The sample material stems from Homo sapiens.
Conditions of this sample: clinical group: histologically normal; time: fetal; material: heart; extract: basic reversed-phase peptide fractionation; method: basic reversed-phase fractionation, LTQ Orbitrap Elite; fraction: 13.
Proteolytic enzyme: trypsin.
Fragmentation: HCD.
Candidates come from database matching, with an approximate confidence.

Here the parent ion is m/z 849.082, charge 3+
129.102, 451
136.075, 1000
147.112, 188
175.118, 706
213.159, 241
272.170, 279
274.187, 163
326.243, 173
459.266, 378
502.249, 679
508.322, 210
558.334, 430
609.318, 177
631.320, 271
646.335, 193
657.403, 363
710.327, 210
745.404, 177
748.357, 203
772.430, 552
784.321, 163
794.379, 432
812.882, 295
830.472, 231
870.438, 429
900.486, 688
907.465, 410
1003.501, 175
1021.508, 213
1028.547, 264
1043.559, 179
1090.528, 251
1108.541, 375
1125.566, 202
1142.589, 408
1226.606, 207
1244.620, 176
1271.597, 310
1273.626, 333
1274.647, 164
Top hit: TRPEFYLNSYMN(deam)KQDVVNAVR [probable, 85%]
Modifications: deamidation on N12
Molecular formula: C112H173N31O35S
Calculated monoisotopic mass: 2544.2431 Da
Organism: Homo sapiens
Residues whose order the peaks leave open: T1-F5, M11-K13, N18-A19
Labelled peaks: Y immonium 136.075 | y1 175.118 | y2 274.187 | y4 459.266 | b8-H2O++ 502.249 | y5 558.334 | b5 631.320 | y6 657.403 | y7 772.430 | b6 794.379 | y8 900.486 | b7 907.465 | b8-H2O 1003.501 | b8 1021.508 | b9-H2O 1090.528 | b9 1108.541 | b10 1271.597 | y11 1274.647